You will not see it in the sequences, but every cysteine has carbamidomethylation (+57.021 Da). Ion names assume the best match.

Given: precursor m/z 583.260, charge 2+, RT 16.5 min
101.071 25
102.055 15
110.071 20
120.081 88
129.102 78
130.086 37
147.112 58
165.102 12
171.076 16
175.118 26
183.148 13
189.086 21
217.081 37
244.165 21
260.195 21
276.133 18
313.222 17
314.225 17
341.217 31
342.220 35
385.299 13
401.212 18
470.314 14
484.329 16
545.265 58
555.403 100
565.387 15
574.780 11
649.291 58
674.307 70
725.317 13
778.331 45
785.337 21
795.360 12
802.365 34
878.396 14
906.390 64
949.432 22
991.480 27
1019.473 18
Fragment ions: Imm-Q at 101.071, Imm-E at 102.055, Imm-F at 120.081, y1 at 175.118, a2 at 189.086, b2 at 217.081, y3 at 401.212, y5 at 545.265, y6 at 674.307, y7-NH3 at 785.337, y7 at 802.365, y8 at 949.432
Best candidate: TDFQEGSPER
Confidence in the match: 0.99
Alternative assignments: none
Modifications: none
Calculated monoisotopic mass: 1164.5047 Da
Bonds covered: 6 of 9
Source protein: Persulfide dioxygenase ETHE1, mitochondrial (LOC116287652, A0A6P8H1C3)
Position in protein: 145-154
Order not fixed by the main ion series: T1-D2, G6-S7, P8-E9

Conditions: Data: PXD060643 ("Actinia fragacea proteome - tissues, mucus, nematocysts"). This sample is of Actinia fragacea origin. Conditions of this sample: extract: SDT buffer protein extract, trypsin digest. Peptides were generated by digestion with trypsin. Tandem mass spectra were obtained on Q Exactive HF.